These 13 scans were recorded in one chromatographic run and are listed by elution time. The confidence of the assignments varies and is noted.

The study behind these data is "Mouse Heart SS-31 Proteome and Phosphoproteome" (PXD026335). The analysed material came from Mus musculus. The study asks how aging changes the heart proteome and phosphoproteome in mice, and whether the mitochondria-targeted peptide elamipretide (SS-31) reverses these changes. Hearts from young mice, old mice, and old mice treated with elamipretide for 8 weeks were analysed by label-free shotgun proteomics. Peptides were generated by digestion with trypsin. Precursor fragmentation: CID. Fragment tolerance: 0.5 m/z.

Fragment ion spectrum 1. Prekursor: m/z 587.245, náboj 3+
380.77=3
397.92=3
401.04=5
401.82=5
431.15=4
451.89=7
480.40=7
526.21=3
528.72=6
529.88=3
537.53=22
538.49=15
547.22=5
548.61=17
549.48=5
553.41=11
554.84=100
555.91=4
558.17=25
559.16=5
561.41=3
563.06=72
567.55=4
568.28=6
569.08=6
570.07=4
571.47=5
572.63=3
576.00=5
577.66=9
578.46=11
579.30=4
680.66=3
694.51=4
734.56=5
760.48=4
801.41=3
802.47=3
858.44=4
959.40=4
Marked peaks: y8 at 858.44, b8^2+ at 451.89, y8-H3PO4^2+ at 380.77, y9-H3PO4^2+ at 431.15, b13-H3PO4^2+ at 694.51, precursor-H3PO4^3+ at 554.84
Assignment: SKGHYEVTGS(ph)DDEAGK, probable or SKGHYEVT(ph)GSDDEAGK, outside chance
The peaks do not settle the modification site.
Formula: C69H107N20O32P | Cleavages seen: 1 of 15 | From protein: AHNAK nucleoprotein (Ahnak, E9Q616) | Residues: 5598-5613 | Residues whose order the peaks leave open: S1-T8, G9-K16

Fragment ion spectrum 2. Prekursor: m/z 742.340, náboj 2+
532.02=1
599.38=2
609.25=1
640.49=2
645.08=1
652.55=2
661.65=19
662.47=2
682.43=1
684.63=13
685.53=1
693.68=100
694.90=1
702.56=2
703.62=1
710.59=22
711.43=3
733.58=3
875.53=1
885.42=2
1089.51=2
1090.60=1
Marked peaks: y5 at 599.38, b7 at 885.42, b6-H3PO4 at 640.49, precursor-H3PO4^2+ at 693.68, precursor-H2O^2+ at 733.58
Assignment: RAS(ph)TIEM(ox)PQQAR, favoured or RAST(ph)IEM(ox)PQQAR, outside chance
The peaks do not settle the modification site.
From protein: Phospholamban (Pln, P61014) | Residues: 14-25

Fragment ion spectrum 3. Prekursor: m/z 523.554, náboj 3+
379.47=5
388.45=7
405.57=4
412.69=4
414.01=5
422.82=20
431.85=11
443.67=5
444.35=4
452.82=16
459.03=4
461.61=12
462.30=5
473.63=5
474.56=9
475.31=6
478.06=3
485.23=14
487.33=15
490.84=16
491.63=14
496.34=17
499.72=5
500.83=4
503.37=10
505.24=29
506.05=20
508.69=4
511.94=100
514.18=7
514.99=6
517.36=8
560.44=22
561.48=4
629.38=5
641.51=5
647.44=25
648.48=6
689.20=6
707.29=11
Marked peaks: y4 at 503.37, y5 +G at 560.44, y6 +S at 647.44, y8^2+ +SQ at 431.85, b6 at 707.29, b8^2+ +SQ at 461.61, b9^2+ +S at 505.24, b8-H3PO4^2+ at 412.69, b8-H2O^2+ at 452.82, b9-H2O^2+ at 496.34, y5 iso1 at 561.48, y6 iso1 at 648.48
Assignment: SHS(ph)PSMSQSGSQLR, favoured or S(ph)HSPSMSQSGSQLR, outside chance or SHSPS(ph)MSQSGSQLR, outside chance
The peaks do not settle the modification site.
From protein: LIM domain only 7 (Lmo7, A0AAQ4VMW3) | Residues: 1621-1634

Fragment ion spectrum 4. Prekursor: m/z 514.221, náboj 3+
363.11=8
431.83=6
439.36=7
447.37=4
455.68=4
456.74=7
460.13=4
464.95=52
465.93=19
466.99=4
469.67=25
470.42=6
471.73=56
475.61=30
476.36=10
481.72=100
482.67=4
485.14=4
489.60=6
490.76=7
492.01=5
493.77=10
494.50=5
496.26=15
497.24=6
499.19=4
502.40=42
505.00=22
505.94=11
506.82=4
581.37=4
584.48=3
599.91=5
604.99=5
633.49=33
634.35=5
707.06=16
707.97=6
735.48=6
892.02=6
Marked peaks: y3 +TSR at 363.11, y5 +SM at 581.37, y11^2+ at 604.99, y12^2+ +G at 633.49, y13^2+ +F at 707.06, y14^2+ +G at 735.48, y12-H3PO4^2+ at 584.48, b10-H3PO4^2+ at 431.83, b11-H3PO4^2+ at 475.61, y13^3+ or b10-H2O^2+ at 471.73, precursor-H3PO4^3+ at 481.72
Assignment: AGFGTKGSS(ph)SSMTSR, outside chance or AGFGTKGS(ph)SSSMTSR, outside chance or AGFGTKGSSS(ph)SMTSR, outside chance
The peaks do not settle the modification site.
From protein: Desmin (Des, P31001) | Residues: 38-52

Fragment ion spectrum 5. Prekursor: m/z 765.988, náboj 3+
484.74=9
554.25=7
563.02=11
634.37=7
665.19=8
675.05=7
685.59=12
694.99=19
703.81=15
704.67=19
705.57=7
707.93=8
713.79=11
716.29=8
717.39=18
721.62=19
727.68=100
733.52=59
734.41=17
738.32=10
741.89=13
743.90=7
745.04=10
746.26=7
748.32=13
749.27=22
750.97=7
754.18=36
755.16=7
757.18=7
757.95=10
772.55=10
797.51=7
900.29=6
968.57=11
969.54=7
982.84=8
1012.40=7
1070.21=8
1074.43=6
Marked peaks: y6 at 685.59, y7 +S at 772.55, y9 +PV at 968.57, y13^2+ at 703.81, y17^2+ at 982.84, b10 at 1074.43, y11-H3PO4^2+ at 563.02, y13-H2O^2+ at 694.99, b6-H2O at 634.37, b14-H2O^2+ at 754.18, b15-H2O^2+ at 797.51, precursor-H3PO4^3+ at 733.52
Assignment: ASSSYRGT(ph)PSSS(ph)PVSPQESPK, outside chance or AS(ph)SSYRGTPSSS(ph)PVSPQESPK, outside chance or ASS(ph)SYRGTPSSS(ph)PVSPQESPK, outside chance or ASSS(ph)YRGTPSSS(ph)PVSPQESPK, outside chance
The peaks do not settle the modification site.

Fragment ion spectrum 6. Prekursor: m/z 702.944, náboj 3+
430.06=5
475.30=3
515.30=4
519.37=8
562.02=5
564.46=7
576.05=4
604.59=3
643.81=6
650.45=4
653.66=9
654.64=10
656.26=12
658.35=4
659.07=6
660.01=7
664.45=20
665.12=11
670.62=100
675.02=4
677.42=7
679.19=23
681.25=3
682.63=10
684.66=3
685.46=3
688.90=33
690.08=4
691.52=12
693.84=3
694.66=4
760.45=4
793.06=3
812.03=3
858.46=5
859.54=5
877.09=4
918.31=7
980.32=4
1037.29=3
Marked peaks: y11^2+ at 665.12, y12^2+ +G at 693.84, y15^2+ +SQN at 858.46, b11^2+ at 653.66, y11-H2O^2+ at 656.26, precursor-H3PO4^3+ at 670.62
Assignment: S(ph)GS(ph)SQNGRSERSHM(ox)PGTR, uncertain or S(ph)GSS(ph)QNGRSERSHM(ox)PGTR, outside chance or SGS(ph)S(ph)QNGRSERSHM(ox)PGTR, outside chance or S(ph)GSSQNGRS(ph)ERSHM(ox)PGTR, outside chance
The peaks do not settle the modification site.

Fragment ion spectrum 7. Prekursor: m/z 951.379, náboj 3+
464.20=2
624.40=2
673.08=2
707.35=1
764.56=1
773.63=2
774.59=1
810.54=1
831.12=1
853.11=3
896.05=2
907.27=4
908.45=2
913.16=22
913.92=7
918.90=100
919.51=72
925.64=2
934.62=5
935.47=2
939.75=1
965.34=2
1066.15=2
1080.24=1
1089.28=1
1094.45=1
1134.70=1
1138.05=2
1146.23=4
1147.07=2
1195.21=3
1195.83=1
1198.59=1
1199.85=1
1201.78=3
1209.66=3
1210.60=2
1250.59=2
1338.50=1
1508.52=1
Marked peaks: y5 at 624.40, y18^2+ at 1138.05, y19^2+ +N at 1195.21, b10 at 1209.66, b11 +E at 1338.50, y13-H3PO4^2+ at 773.63, y19-H3PO4^2+ at 1146.23, precursor-H3PO4^3+ at 918.90, b10 iso1 at 1210.60
Assignment: (pyro)-QSHQNEEEEDEAVS(ph)TEHWHQSPR, favoured or (pyro)-QSHQNEEEEDEAVST(ph)EHWHQSPR, outside chance
The peaks do not settle the modification site.
From protein: Histidine-rich calcium-binding protein (Hrc, Q9WVE4) | Residues: 389-411

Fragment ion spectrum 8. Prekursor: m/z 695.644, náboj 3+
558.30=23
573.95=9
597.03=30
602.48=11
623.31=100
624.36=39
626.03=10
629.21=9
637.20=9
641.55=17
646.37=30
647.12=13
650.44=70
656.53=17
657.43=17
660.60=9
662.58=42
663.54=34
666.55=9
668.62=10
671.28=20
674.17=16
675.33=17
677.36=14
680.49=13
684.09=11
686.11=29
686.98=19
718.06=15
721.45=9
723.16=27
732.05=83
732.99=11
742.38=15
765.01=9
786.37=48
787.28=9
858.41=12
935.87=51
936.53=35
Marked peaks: y5 at 623.31, y6 +Y at 786.37, b6 at 558.30, b13^2+ at 650.44, b14^2+ +Y at 732.05, y8-H3PO4 or b17-H3PO4^2+ at 858.41, y5 iso1 at 624.36, y6 iso1 at 787.28
Assignment: KGESGVPEEDTGLYPSS(ph)PR, uncertain or KGESGVPEEDTGLYPS(ph)SPR, outside chance
The peaks do not settle the modification site.
From protein: LysM and putative peptidoglycan-binding domain-containing protein 1 (Lysmd1, Q9D0E3) | Residues: 177-195

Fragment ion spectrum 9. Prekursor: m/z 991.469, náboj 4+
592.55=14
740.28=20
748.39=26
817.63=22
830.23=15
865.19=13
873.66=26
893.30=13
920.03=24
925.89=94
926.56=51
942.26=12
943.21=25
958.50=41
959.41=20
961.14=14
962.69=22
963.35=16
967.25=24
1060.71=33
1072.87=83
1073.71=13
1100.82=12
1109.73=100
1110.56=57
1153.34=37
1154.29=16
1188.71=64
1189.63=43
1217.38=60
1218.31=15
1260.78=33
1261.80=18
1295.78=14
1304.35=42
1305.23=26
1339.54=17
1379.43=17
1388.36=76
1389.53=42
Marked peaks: y12^2+ at 592.55, y19^2+ at 961.14, y22^2+ +PLS at 1109.73, y23^2+ +S at 1153.34, y25^2+ +GA at 1217.38, y26^2+ +S at 1260.78, y27^2+ +S at 1304.35, y29^2+ +PA at 1388.36, y33^3+ at 1072.87, b7 at 748.39, b17^2+ at 830.23, b18^2+ +S at 873.66, y29-H2O^2+ at 1379.43, y16^2+ or a8 at 817.63, y29^3+ or y18^2+ at 925.89, b10 or y22-H3PO4^2+ at 1060.71, b11 or y24^2+ at 1188.71, precursor-H3PO4^4+ at 967.25
Assignment: KSSSTQEPSQQPASSGASPLSASEGPES(ph)PGSSRPSVAGLR, favoured or KSSSTQEPSQQPASSGASPLSAS(ph)EGPESPGSSRPSVAGLR, outside chance
The peaks do not settle the modification site.
From protein: ENH isoform 1e (Pdlim5, D9J302) | Residues: 328-367

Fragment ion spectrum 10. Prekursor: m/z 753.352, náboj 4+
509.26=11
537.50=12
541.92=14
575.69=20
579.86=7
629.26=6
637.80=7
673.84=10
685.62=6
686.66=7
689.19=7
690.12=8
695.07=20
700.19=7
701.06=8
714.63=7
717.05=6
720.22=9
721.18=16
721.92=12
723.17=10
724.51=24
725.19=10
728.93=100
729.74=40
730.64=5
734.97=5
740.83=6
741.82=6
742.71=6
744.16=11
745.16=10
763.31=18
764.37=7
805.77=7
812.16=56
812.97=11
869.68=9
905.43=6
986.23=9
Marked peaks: y10^2+ at 690.12, y12^2+ +PF at 812.16, y12^3+ at 541.92, y15^2+ +YAN at 986.23, y17^3+ +PV at 723.17, b11^2+ at 637.80, b12^2+ +N at 695.07, y11-H3PO4^2+ at 714.63, y11^2+ or y12-H3PO4^2+ at 763.31, precursor-H3PO4^4+ at 728.93
Assignment: SPTEYHEPVYANPFC(cam)RPVT(ph)PQRER, favoured or S(ph)PTEYHEPVYANPFC(cam)RPVTPQRER, outside chance
The peaks do not settle the modification site.
From protein: Palmdelphin (Palmd, Q9JHU2) | Residues: 252-275

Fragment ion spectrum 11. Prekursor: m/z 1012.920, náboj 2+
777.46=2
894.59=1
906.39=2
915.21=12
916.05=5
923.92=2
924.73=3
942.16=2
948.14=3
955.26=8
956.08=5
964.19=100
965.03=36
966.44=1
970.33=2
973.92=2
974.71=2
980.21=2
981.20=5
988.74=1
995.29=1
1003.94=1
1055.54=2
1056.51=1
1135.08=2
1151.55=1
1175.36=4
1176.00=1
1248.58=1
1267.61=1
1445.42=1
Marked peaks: b7 at 970.33, precursor-H3PO4^2+ at 964.19
Assignment: RRT(ph)PS(ph)PDYDLYYYR, uncertain

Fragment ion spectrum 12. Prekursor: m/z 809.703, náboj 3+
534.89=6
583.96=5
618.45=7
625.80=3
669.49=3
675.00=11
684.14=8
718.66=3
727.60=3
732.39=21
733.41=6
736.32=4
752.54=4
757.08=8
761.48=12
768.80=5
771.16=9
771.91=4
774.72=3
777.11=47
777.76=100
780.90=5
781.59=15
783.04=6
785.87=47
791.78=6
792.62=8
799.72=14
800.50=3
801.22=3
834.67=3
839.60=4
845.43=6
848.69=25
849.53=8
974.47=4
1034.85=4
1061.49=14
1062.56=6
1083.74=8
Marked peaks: y6 at 732.39, y7 +L at 845.43, y8 +E at 974.47, y9 +S at 1061.49, b11^2+ at 684.14, b12^2+ +S at 727.60, b14^2+ +EL at 848.69, b18^2+ at 1083.74, b9-H3PO4^2+ at 534.89, b11-H2O^2+ at 675.00, b14-H3PO4^2+ at 799.72, b18-H3PO4^2+ at 1034.85, precursor-H3PO4^3+ at 777.11, y6 iso1 at 733.41, y9 iso1 at 1062.56
Assignment: RMS(ph)REPTLDSISELPEEDSR, uncertain or RMSREPT(ph)LDSISELPEEDSR, outside chance or RMSREPTLDS(ph)ISELPEEDSR, outside chance
The peaks do not settle the modification site.
From protein: Obscurin (Obscn, A2AAJ9) | Residues: 5697-5716

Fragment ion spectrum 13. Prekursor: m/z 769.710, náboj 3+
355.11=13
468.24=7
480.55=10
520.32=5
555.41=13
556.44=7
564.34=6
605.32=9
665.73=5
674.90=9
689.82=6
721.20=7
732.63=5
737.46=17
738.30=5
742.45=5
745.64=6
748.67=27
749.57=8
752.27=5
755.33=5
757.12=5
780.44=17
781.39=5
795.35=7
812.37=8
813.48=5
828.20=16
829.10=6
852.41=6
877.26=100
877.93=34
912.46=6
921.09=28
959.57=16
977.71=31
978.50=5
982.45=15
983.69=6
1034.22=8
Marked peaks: y5 at 605.32, y9 at 959.57, y9^2+ at 480.55, y11^2+ +PA at 564.34, y15^2+ at 748.67, y17^2+ +PC(cam) at 877.26, y19^2+ +PI at 982.45, b6 at 555.41, b8 +PC(cam) at 812.37, b14^2+ at 674.90, y17-H3PO4^2+ or y16^2+ at 828.20, precursor-H3PO4^3+ at 737.46, b8 iso1 at 813.48
Assignment: VSSAPIPC(cam)PSPSPAPSAVPS(ph)PPK, probable
Formula: C99H160N25O34PS | Cleavages seen: 6 of 22 | From protein: BAG family molecular chaperone regulator 3 (Bag3, Q9JLV1) | Residues: 371-393 | Residues whose order the peaks leave open: V1-A4, P5-I6, P7-C8, P9-S12, P13-A14, P15-V18, P19-K23